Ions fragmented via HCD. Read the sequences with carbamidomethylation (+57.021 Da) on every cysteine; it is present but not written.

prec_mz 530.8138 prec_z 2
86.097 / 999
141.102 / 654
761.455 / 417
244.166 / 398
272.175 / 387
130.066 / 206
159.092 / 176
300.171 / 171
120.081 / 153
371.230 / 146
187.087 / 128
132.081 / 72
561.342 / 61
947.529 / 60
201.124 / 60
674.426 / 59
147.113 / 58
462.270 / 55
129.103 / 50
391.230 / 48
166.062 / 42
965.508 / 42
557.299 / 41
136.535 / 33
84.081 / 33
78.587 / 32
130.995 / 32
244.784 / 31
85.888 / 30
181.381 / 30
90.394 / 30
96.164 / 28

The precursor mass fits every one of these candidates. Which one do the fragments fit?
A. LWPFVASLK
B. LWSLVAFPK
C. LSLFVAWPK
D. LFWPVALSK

It's B: LWSLVAFPK.

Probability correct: 0.99
Labelled peaks: imm(K-NH3) (84.081), imm(L/I) (86.097), imm(F) (120.081), y1-H2O (129.103), y1 (147.113), imm(W) (159.092), internal-SL (201.124), y2 (244.166), a2 (272.175), b2 (300.171), internal-SLVA (371.230), y3 (391.230), y4 (462.270), y5 (561.342), y6 (674.426), y7 (761.455), y8 (947.529)